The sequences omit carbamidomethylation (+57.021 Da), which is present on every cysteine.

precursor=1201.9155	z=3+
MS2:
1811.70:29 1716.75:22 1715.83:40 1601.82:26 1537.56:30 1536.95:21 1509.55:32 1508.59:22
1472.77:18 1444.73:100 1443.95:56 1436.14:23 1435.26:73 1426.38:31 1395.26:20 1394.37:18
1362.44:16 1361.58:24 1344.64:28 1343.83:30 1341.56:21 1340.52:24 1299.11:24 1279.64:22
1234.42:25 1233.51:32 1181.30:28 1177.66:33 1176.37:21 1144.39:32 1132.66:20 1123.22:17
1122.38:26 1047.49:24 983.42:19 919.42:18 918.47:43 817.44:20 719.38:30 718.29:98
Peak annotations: none
Candidate sequences: unknown

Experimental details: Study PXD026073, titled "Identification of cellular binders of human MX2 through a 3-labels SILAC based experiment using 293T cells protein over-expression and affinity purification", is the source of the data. The biological source of the sample is Homo sapiens. Conditions of this sample: strain: 293T; material: cell lysate; extract: streptavidin affinity purification. Digestion enzyme: trypsin. Mass spectrometer: LTQ Orbitrap Velos. Fragments were measured at unit resolution, so match them within 0.5 m/z.